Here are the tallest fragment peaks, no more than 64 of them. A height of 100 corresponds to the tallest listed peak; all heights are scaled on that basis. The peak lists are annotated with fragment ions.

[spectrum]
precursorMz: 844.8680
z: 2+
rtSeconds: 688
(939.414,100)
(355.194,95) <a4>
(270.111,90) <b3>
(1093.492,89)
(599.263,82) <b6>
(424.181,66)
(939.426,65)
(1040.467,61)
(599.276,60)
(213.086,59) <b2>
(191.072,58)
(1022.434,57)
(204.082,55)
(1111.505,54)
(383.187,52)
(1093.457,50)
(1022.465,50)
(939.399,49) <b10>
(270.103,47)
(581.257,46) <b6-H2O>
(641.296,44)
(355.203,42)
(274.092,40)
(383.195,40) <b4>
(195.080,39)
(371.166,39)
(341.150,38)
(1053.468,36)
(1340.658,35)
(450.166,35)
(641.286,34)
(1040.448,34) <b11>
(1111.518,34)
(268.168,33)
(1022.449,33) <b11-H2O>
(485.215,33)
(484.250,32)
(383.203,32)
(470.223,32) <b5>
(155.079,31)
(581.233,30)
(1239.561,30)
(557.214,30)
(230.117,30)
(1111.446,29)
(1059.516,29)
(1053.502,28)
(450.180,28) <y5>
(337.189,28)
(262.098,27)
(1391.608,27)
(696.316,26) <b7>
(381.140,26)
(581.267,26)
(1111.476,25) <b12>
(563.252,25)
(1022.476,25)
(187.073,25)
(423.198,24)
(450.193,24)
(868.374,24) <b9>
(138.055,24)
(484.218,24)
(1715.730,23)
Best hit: DPGISEPDGATAQTSADG
How sure: 0.99
Chemical formula: C67H105N19O32 | Matched intensity: 25% | Backbone bonds with an ion: 11 of 17 | From protein: Melanoma-associated antigen D1 (MAGED1, Q9Y5V3) | Location: 215-232 | Species: Homo sapiens | Observed mass: 1687.721 Da

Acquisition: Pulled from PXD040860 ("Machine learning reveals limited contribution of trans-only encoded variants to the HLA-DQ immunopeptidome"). The sample was obtained from Homo sapiens. Recorded for this sample: run type: fraction series; strain: IHW09090; material: HLA-homozygous B lymphoblastoid cells; medium: RPMI with 15% fetal bovine serum and sodium pyruvate; extract: HLA-DQ-bound peptides (SPVL3 antibody affinity eluate); fraction: RP-HPLC fraction 16. Which protease was used? None; the peptides were measured undigested. Source instrument: TripleTOF 5600.